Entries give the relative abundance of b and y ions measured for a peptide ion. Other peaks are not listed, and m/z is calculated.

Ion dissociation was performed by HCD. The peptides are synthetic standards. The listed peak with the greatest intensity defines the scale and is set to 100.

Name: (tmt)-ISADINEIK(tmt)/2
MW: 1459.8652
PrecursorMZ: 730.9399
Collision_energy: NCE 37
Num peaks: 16
343.25 47 b1
376.28 100 y1
430.29 24 b2
489.36 50 y2
501.32 12 b3
616.35 89 b4
618.40 13 y3
729.43 19 b5
732.45 24 y4
843.48 23 b6
845.53 32 y5
960.56 13 y6
972.52 47 b7
1031.59 9 y7
1085.60 17 b8
1118.63 31 y8

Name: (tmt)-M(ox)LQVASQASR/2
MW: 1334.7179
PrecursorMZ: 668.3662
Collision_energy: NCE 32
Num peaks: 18
175.12 89 y1
262.15 9 y2
333.19 15 y3
377.21 64 b1
461.25 11 y4
490.29 25 b2
548.28 23 y5
618.35 40 b3
619.32 64 y6
717.42 36 b4
718.38 49 y7
788.45 32 b5
846.44 74 y8
875.49 15 b6
959.53 100 y9
1003.54 13 b7
1074.58 11 b8
1161.61 11 b9

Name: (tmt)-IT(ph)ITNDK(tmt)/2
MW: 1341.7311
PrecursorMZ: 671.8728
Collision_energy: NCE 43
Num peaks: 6
343.25 41 b1
376.28 100 y1
491.30 13 y2
605.35 16 y3
706.39 28 y4
819.48 14 y5

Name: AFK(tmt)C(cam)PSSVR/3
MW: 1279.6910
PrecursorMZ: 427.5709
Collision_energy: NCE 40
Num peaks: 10
175.12 78 y1
219.11 11 b2
273.16 7 y5²⁺
274.19 8 y2
361.22 15 y3
448.25 43 y4
531.80 15 y7²⁺
545.30 100 y5
576.37 28 b3
705.33 16 y6

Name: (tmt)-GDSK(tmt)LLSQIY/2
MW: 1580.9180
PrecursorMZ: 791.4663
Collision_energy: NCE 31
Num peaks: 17
182.08 3 y1
287.19 3 b1
295.17 2 y2
402.22 16 b2
423.22 1 y3
480.30 9 b5²⁺
489.25 2 b3
536.84 25 b6²⁺
580.36 22 b7²⁺
644.39 100 b8²⁺
700.93 68 b9²⁺
846.51 2 b4
959.59 5 b5
1072.68 6 b6
1159.71 4 b7
1180.71 9 y8
1287.77 3 b8

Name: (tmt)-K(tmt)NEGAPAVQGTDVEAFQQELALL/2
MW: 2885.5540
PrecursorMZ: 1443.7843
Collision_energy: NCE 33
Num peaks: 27
245.19 5 y2
587.43 21 b1
701.47 13 b2
756.43 11 b11²⁺
813.95 70 b12²⁺
830.51 28 b3
863.48 28 b13²⁺
887.54 19 b4
928.00 71 b14²⁺
958.57 100 b5
963.52 73 b15²⁺
1037.05 33 b16²⁺
1055.62 4 b6
1101.08 33 b17²⁺
1126.66 30 b7
1165.11 27 b18²⁺
1225.73 39 b8
1229.63 62 b19²⁺
1286.18 28 b20²⁺
1321.69 27 b21²⁺
1353.79 28 b9
1378.24 5 b22²⁺
1410.81 5 b10
1511.86 5 b11
1626.89 12 b12
1725.95 5 b13
1855.00 4 b14

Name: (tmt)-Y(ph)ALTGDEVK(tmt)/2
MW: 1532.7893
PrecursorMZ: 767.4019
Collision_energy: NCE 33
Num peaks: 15
376.28 100 y1
473.20 48 b1
475.34 47 y2
544.24 31 b2
604.39 94 y3
657.32 42 b3
719.41 13 y4
776.44 42 y5
815.39 7 b5
877.48 35 y6
930.42 64 b6
990.57 16 y7
1059.46 21 b7
1061.60 21 y8
1158.53 21 b8

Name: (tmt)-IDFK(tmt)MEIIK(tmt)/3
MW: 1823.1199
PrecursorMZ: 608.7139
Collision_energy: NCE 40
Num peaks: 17
343.25 24 b1
376.28 92 y1
458.28 87 b2
481.81 19 b4²⁺
489.36 45 y2
547.33 13 b5²⁺
602.44 29 y3
605.35 14 b3
610.40 10 y6²⁺
611.85 72 b6²⁺
668.39 33 b7²⁺
683.93 100 y7²⁺
724.93 18 b8²⁺
731.49 19 y4
741.44 27 y8²⁺
862.53 35 y5
1222.69 13 b6

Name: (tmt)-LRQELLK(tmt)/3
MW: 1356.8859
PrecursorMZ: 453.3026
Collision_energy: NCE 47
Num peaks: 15
250.18 26 b2²⁺
314.21 10 b3²⁺
343.25 45 b1
376.28 100 y1
378.73 53 b4²⁺
435.27 9 b5²⁺
489.36 60 y2
491.82 3 b6²⁺
499.36 35 b2
602.44 16 y3
627.41 3 b3
731.49 6 y4
756.46 13 b4
859.55 4 y5
869.54 5 b5

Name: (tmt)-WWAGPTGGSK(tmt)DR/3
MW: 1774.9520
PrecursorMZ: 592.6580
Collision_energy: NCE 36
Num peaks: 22
175.12 97 y1
290.15 3 y2
396.23 6 y5²⁺
416.25 61 b1
424.74 11 y6²⁺
523.79 19 y8²⁺
552.30 44 y9²⁺
587.82 44 y10²⁺
602.33 39 b2
673.37 39 b3
680.86 100 y11²⁺
730.39 64 b4
743.91 6 b10²⁺
791.46 6 y5
801.43 75 b11²⁺
848.48 11 y6
928.49 6 b6
949.53 17 y7
1046.58 17 y8
1103.60 28 y9
1174.64 25 y10
1360.72 8 y11

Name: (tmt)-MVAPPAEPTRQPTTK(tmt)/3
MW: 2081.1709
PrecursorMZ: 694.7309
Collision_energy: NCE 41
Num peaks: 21
361.21 82 b1
376.28 54 y1
460.28 82 b2
477.32 16 y2
531.32 100 b3
578.37 12 y3
579.35 37 y8²⁺
628.37 8 b4
675.42 56 y4
679.39 3 y10²⁺
727.91 18 y11²⁺
776.44 56 y12²⁺
796.46 11 b6
803.48 8 y5
811.96 18 y13²⁺
861.49 7 y14²⁺
925.50 13 b7
1123.60 3 b9
1157.68 9 y8
1454.82 13 y11
1551.87 12 y12

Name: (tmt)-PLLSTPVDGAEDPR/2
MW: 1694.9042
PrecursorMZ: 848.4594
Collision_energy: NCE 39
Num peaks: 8
175.12 18 y1
272.17 100 y2
440.31 13 b2
553.39 9 b3
640.42 7 b4
644.30 3 y6
741.47 4 b5
1052.62 2 b8

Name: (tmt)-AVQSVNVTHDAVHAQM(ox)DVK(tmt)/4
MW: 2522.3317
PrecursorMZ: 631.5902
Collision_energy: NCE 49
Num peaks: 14
301.21 84 b1
376.28 65 y1
400.28 98 b2
475.34 62 y2
528.33 100 b3
583.33 2 b9²⁺
590.37 24 y3
615.37 89 b4
640.84 18 b10²⁺
676.36 5 b11²⁺
714.43 27 b5
828.48 45 b6
927.55 12 b7
1028.59 8 b8

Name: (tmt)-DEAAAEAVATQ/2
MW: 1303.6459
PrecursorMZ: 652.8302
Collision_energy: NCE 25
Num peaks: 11
147.08 83 y1
248.12 100 y2
319.16 30 y3
345.20 9 b1
616.31 13 b4
687.35 17 b5
816.39 35 b6
887.43 92 b7
986.50 90 b8
1057.54 66 b9
1158.58 15 b10